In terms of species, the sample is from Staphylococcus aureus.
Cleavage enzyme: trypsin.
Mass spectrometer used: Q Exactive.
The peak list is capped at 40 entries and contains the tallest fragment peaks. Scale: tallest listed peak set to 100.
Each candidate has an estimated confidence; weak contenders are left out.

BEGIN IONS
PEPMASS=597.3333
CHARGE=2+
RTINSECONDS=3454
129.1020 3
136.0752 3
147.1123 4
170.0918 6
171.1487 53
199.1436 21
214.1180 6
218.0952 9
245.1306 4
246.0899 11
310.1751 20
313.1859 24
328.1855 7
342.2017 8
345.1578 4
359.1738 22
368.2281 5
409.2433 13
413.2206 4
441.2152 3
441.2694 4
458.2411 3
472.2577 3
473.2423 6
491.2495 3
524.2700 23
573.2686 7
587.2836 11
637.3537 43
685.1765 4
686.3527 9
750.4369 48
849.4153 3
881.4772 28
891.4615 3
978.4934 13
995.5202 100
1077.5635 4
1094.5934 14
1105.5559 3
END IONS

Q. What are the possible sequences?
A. VVNMIIDVYK
Probability: 99%

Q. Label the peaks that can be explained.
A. y1-H2O 129.1020; imm(Y) 136.0752; y1 147.1123; a2 171.1487; b2 199.1436; int. VN 214.1180; int. NM-CO 218.0952; int. MI 245.1306; int. NM 246.0899; y2 310.1751; b3 313.1859; int. IDV 328.1855; int. IID 342.2017; int. VNM 345.1578; int. NMI 359.1738; y3 409.2433; int. IIDV 441.2694; int. VNMI 458.2411; int. NMII 472.2577; int. MIID 473.2423; int. IDVY 491.2495; y4 524.2700; y5 637.3537; y6 750.4369; y7 881.4772; y8-NH3 978.4934; y8 995.5202; y9-NH3 1077.5635; y9 1094.5934

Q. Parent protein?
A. Threonine--tRNA ligase (thrS, P67584), residues 402 to 411.

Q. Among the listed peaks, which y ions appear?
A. y1, y2, y3, y4, y5, y6, y7, y8 and y9.

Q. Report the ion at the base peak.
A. It is y8 at m/z 995.5202: the last 8 residues (NMIIDVYK), charge 1+.